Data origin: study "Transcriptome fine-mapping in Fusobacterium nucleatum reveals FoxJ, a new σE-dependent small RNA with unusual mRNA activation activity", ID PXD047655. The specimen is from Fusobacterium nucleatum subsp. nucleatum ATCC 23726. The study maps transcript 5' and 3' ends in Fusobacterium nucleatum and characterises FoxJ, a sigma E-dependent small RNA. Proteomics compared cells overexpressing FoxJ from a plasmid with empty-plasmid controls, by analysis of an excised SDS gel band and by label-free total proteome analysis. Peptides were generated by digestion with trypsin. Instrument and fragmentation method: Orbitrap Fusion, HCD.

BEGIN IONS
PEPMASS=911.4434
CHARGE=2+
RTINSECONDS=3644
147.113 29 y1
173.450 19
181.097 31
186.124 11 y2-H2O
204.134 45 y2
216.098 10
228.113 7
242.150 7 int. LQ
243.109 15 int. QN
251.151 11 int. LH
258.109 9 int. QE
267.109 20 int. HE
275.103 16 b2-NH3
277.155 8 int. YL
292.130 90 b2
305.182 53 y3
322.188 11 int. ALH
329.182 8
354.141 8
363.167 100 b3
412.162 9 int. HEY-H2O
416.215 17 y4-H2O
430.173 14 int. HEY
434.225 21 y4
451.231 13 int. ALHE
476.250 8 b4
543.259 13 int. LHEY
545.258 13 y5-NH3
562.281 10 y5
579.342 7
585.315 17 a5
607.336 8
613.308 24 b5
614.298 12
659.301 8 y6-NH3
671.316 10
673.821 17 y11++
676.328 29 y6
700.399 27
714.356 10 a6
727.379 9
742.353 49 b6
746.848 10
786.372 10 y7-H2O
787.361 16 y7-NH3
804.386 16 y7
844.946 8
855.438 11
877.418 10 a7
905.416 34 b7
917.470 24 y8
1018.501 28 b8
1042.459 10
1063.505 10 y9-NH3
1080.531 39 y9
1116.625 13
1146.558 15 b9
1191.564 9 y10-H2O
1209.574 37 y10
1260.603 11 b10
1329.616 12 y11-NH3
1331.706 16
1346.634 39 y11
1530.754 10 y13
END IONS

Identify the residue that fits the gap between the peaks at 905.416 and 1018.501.
Here the gap is 113.085, a match for leucine or isoleucine (L/I) with its residue mass of 113.084.

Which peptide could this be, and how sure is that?
YQALHEYLQNQETGK
Certainty: very high

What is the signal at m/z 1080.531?
The peak at m/z 1080.531 is y9: the last 9 residues (YLQNQETGK), charge 1+.